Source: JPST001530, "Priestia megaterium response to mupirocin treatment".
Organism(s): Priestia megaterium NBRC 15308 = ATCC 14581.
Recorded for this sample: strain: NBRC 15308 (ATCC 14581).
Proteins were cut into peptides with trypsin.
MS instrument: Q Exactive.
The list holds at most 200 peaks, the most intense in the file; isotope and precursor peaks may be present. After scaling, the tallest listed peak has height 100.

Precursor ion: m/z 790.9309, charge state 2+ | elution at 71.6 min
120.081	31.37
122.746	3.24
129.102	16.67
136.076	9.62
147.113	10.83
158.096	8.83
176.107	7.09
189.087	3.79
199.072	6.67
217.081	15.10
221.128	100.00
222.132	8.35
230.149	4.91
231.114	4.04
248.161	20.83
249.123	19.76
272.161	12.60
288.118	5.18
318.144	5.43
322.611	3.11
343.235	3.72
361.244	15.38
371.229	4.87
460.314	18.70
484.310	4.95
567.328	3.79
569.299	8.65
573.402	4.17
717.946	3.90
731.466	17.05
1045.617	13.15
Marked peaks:
| m/z | ion |
|---|---|
| 221.128 | a(2) |
| 120.081 | imm F |
| 248.161 | y(2) |
| 249.123 | b(2) |
| 460.314 | y(4) |
| 731.466 | y(7) |
| 129.102 | y(1)-H2O |
| 361.244 | y(3) |
| 217.081 | internal-SE |
| 1045.617 | y(10) |
| 272.161 | internal-TGI |
| 147.113 | y(1) |
| 222.132 | a(2) isotope |
| 199.072 | internal-SE-H2O |
| 318.144 | b(3)-H2O |
| 288.118 | internal-SEA |
| 230.149 | y(2)-H2O |
| 371.229 | internal-VTGI |
| 573.402 | y(5) |
| 231.114 | b(2)-H2O |
| 189.087 | internal-SE-CO |
| 343.235 | y(3)-H2O |
Proposed peptide: TFSEATNVTGIVLTK
Est. probability: 99%
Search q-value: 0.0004; Protein: Signal recognition particle receptor FtsY (ftsY, A0A0B6AWA4); Species: Priestia megaterium; Order taken from the database: T1-F2, S3-A5, T6-V8, T9-G10